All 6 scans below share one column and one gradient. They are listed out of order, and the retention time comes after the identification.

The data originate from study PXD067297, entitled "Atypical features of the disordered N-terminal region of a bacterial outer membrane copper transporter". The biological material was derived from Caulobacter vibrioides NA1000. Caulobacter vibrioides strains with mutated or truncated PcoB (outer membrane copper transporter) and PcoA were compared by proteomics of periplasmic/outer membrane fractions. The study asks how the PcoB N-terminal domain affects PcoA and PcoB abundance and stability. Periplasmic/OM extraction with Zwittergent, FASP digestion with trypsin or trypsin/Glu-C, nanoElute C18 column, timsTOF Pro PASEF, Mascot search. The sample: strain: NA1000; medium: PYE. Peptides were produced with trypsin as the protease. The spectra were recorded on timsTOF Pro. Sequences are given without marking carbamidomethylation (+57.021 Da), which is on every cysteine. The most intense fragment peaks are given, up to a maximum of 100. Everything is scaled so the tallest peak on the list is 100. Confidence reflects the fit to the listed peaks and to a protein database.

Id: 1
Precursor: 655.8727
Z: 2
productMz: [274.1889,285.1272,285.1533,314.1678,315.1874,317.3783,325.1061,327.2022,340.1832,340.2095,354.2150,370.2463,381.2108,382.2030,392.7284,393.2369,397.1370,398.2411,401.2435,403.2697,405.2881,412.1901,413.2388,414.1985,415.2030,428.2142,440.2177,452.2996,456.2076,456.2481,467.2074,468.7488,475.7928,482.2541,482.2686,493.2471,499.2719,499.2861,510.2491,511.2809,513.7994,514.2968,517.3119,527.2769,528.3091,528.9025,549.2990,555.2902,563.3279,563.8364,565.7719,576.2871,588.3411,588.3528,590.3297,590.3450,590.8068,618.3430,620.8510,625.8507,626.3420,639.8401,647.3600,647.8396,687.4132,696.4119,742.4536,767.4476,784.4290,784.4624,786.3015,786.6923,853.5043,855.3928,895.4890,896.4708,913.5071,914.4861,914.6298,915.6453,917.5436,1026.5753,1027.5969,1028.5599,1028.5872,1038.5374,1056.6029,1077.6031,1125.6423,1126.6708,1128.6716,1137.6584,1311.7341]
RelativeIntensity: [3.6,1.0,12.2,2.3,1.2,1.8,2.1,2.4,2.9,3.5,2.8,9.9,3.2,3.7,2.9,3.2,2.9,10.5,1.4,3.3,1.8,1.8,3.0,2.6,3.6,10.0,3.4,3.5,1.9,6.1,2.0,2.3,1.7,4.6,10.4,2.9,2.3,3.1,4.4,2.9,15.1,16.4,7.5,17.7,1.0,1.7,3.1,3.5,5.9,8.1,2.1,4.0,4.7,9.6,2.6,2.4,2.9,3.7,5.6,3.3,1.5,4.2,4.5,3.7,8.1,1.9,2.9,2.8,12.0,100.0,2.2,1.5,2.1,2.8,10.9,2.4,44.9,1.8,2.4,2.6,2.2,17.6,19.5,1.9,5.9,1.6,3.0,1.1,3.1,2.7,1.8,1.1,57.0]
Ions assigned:
- y2+, 274.1889
- b3+, 285.1533
- internal NVL, 327.2022
- internal LEP, 340.1832
- b4-NH3+, 381.2108
- y7++, 392.7284
- b4+, 398.2411
- y4-H2O+, 499.2861
- b5-NH3+, 510.2491
- internal PVADK, 511.2809
- y9++, 513.7994
- y9++ iso1, 514.2968
- y4+, 517.3119
- b5+, 527.2769
- y10++, 563.3279
- y5+, 588.3411
- precursor-NH3++, 647.3600
- y6+, 687.4132
- y7-NH3+, 767.4476
- y7+, 784.4624
- y8-H2O+, 895.4890
- y8-NH3+, 896.4708
- y8+, 913.5071
- y9+, 1026.5753
- y10+, 1125.6423
Proposed peptides:
* ANVLEPVADKVR 0.99
Recorded at 27.0 min

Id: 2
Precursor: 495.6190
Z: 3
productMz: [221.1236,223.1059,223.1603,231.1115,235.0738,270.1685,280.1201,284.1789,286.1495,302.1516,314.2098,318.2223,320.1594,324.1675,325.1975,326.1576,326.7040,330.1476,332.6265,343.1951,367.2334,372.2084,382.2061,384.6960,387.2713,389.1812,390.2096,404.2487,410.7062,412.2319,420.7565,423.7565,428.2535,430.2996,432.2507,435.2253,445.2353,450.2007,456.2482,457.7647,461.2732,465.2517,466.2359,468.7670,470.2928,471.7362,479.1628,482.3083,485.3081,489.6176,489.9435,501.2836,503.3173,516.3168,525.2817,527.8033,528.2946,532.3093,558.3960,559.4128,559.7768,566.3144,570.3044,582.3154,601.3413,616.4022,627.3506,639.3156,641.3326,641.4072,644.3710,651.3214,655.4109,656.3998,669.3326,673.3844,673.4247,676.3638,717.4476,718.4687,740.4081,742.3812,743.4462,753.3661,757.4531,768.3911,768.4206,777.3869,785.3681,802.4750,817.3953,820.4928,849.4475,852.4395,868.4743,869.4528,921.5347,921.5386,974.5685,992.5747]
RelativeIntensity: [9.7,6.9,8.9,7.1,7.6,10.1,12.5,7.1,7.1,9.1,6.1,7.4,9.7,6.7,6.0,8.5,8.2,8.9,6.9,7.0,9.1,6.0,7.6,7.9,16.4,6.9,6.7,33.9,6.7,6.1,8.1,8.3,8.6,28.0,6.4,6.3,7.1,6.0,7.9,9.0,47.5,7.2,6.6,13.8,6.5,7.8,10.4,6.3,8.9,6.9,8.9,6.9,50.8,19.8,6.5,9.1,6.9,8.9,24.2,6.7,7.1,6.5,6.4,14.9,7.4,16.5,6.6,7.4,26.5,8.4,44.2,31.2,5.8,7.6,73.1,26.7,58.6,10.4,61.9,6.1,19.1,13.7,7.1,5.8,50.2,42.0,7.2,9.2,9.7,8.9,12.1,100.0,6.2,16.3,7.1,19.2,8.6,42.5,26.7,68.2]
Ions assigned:
- internal RPA, 325.1975
- b7-H2O++, 326.1576
- b8++, 384.6960
- y4+, 404.2487
- b9++, 435.2253
- y5-H2O+, 485.3081
- precursor-H2O+++, 489.6176
- precursor-NH3+++, 489.9435
- y5+, 503.3173
- y11++, 516.3168
- b5+, 525.2817
- y6+, 616.4022
- a7+, 641.3326
- b7-H2O+, 651.3214
- b7+, 669.3326
- y7+, 717.4476
- a8+, 740.4081
- b8+, 768.3911
- b9+, 869.4528
Proposed peptides:
* AERPAGSVTLVAVSK 0.99
Recorded at 25.4 min

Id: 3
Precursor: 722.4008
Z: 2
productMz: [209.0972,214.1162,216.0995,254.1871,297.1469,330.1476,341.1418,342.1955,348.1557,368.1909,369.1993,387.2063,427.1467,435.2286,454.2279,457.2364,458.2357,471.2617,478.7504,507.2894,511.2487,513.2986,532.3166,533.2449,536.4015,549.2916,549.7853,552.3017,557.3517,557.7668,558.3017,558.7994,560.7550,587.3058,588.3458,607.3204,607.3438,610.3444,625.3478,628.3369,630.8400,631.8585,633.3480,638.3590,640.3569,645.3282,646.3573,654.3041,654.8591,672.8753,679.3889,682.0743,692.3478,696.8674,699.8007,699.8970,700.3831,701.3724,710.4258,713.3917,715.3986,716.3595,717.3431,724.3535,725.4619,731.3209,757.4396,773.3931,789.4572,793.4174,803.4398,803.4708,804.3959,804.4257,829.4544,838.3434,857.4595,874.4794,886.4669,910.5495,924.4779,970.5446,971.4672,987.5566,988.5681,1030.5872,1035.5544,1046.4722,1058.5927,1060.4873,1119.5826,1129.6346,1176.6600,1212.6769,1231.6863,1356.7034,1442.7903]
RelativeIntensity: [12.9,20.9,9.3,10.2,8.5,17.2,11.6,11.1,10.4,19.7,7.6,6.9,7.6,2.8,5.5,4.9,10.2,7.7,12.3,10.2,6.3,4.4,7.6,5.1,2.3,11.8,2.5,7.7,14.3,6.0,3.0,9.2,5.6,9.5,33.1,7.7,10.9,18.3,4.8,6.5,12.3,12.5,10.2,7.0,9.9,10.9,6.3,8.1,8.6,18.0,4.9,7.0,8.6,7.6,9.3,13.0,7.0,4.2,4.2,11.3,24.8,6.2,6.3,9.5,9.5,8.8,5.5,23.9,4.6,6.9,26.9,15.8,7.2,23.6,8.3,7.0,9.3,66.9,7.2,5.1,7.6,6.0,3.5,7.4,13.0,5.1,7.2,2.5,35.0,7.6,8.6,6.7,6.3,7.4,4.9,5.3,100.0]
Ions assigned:
- b2+, 214.1162
- b4-H2O+, 368.1909
- b5+, 457.2364
- y4-NH3+, 458.2357
- y5+, 588.3458
- y12-NH3++, 607.3204
- y13++, 672.8753
- precursor-H2O++, 713.3917
- y7+, 803.4398
- y8-NH3+, 857.4595
- y8+, 874.4794
- y9-NH3+, 970.5446
- y9+, 987.5566
- y10+, 1058.5927
- y11+, 1129.6346
- y12-H2O+, 1212.6769
Proposed peptides:
* VNTAAIASQLVNSR 0.99
Recorded at 36.2 min

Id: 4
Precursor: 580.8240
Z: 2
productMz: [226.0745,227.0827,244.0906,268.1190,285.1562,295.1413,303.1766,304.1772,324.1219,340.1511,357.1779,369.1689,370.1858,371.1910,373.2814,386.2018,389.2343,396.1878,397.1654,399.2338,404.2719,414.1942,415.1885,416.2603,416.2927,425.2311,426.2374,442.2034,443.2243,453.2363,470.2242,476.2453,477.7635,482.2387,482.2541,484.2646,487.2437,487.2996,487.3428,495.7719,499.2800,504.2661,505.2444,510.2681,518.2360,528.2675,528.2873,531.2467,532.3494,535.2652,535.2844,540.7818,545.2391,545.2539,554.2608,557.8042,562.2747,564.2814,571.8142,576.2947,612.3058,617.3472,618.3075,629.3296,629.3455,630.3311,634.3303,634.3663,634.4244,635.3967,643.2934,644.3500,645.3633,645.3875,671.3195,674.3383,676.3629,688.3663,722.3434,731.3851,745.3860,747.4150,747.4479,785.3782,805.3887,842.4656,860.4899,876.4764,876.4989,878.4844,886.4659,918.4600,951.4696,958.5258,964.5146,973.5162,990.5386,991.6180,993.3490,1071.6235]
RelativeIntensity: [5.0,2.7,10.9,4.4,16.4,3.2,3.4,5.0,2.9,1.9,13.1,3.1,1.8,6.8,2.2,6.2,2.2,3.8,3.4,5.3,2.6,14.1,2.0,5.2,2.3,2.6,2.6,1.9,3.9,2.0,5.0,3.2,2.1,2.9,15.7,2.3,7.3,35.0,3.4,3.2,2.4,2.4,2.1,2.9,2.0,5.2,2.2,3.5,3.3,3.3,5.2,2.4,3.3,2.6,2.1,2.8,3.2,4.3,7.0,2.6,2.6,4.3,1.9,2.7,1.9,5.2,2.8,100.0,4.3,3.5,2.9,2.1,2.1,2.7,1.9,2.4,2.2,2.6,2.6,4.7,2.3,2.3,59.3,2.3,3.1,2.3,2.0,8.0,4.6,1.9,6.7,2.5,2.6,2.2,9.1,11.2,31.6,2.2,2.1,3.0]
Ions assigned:
- internal NE, 244.0906
- b3+, 285.1562
- y2+, 303.1766
- internal INE, 357.1779
- a4+, 386.2018
- b4-H2O+, 396.1878
- b4-NH3+, 397.1654
- y3-NH3+, 399.2338
- b4+, 414.1942
- y3+, 416.2603
- y4+, 487.2996
- y8++, 495.7719
- precursor-H2O++, 571.8142
- y5-NH3+, 617.3472
- y5+, 634.3663
- b6+, 674.3383
- b7+, 745.3860
- y6+, 747.4479
- y7+, 876.4989
- y8-NH3+, 973.5162
- y8+, 990.5386
Proposed peptides:
* GINELFALQR 0.99
Recorded at 42.9 min

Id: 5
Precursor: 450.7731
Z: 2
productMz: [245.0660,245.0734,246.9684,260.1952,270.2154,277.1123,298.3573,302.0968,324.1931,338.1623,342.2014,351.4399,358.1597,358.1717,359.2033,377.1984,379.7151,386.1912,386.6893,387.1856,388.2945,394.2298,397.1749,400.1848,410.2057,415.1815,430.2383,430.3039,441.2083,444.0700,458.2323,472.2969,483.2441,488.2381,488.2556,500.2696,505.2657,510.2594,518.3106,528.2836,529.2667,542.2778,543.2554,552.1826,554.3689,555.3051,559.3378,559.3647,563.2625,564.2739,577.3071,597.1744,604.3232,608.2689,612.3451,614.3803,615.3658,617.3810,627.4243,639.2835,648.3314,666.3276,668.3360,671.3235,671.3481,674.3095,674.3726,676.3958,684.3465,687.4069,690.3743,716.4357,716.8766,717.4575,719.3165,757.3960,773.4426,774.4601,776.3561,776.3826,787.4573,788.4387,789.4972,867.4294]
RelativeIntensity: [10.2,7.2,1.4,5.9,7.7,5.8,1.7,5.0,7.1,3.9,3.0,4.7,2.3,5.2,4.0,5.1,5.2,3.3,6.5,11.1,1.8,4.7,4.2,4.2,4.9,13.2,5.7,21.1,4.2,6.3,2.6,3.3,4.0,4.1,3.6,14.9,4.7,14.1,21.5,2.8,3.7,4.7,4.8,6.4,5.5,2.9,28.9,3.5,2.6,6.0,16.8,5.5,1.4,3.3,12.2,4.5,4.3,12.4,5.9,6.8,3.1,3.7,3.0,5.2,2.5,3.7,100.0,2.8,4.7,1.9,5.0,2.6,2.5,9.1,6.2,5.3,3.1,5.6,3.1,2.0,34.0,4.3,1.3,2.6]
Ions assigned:
- y2+, 260.1952
- internal DEG, 302.0968
- b3-H2O+, 324.1931
- b3+, 342.2014
- internal LDE, 358.1597
- y7++, 394.2298
- internal LDEG, 415.1815
- y4+, 430.3039
- b5-H2O+, 510.2594
- y5+, 559.3378
- y6+, 674.3726
- y7+, 787.4573
Proposed peptides:
* LLDEGLLK 0.98
Recorded at 35.0 min

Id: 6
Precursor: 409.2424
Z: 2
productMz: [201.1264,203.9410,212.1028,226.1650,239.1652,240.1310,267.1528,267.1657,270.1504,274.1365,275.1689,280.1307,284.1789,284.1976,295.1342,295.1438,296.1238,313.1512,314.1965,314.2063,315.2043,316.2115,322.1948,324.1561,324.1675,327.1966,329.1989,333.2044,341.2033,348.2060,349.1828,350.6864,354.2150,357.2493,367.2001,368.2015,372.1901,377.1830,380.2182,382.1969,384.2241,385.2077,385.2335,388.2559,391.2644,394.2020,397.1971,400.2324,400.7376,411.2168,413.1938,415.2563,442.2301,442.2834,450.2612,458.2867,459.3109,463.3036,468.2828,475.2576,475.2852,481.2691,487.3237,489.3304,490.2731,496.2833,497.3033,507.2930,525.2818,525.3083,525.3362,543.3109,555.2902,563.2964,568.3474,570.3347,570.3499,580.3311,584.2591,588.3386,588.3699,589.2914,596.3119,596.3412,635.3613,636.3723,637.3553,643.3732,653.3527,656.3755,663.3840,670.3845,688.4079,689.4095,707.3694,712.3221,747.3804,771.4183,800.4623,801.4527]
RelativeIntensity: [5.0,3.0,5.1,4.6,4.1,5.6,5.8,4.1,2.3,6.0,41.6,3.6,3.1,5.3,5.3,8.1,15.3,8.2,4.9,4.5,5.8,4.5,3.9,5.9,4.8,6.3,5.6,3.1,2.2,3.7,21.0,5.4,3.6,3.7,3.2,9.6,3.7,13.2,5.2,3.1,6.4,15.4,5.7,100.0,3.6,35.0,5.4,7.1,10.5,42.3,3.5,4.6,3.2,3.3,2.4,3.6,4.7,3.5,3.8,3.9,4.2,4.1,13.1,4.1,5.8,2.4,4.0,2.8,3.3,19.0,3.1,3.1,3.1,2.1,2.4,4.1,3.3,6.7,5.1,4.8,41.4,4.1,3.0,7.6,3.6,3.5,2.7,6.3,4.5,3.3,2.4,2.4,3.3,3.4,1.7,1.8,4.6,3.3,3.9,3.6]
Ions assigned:
- b2-H2O+, 212.1028
- y3+, 275.1689
- internal VLA, 284.1976
- b3-H2O+, 313.1512
- internal TVL, 314.2063
- y4+, 388.2559
- precursor-H2O++, 400.2324
- internal TTVL, 415.2563
- y5+, 487.3237
- b5-H2O+, 525.3083
- b5+, 543.3109
- y6-H2O+, 570.3499
- y6+, 588.3699
- b6-H2O+, 596.3412
- b7-H2O+, 653.3527
- y7+, 689.4095
Proposed peptides:
* QTTVLAGK 0.98
Recorded at 14.0 min